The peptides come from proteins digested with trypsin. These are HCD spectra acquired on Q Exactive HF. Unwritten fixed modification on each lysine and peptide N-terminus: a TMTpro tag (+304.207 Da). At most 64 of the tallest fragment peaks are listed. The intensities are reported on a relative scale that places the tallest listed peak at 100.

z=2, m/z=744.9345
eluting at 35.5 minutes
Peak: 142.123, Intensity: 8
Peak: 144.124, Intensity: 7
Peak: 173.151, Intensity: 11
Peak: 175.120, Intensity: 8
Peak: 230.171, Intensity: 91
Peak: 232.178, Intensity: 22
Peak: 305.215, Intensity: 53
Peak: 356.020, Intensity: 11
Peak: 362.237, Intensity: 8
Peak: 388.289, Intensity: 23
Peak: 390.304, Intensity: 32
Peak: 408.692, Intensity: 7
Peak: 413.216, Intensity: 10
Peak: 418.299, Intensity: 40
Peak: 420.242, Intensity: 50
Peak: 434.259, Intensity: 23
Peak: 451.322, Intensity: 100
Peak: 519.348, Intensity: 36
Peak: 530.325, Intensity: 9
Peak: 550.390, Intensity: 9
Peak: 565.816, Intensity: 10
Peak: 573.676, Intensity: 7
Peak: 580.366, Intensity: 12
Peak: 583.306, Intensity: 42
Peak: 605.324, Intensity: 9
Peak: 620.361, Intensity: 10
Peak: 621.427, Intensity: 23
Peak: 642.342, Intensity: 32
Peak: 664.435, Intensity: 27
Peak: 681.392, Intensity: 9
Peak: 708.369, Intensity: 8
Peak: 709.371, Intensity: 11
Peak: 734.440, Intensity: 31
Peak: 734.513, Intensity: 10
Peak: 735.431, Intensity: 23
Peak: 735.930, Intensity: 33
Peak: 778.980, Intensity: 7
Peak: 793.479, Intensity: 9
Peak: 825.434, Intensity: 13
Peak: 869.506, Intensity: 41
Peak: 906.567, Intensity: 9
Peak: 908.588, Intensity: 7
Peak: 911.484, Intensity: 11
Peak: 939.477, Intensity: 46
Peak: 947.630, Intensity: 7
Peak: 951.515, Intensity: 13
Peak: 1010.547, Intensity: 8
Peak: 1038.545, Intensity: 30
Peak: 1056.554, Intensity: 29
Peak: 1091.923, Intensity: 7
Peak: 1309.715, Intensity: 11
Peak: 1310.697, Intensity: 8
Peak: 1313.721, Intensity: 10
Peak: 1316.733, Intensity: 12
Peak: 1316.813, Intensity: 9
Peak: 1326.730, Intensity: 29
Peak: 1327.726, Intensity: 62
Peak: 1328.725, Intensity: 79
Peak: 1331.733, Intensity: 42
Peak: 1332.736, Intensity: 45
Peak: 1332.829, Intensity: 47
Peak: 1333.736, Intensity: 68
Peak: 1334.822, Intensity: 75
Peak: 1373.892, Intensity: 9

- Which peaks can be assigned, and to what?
  y1 (451.32), y2 (550.39), y3 (664.44), y4 (793.48), y5 (906.57), b2 (583.31), b4 (825.43), b5 (939.48), b6 (1038.55), a5 (911.48), a6 (1010.55), parent-H2O^2 (735.93), cleaved tag (305.22)

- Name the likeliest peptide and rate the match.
  YDLENVK
Estimated confidence: good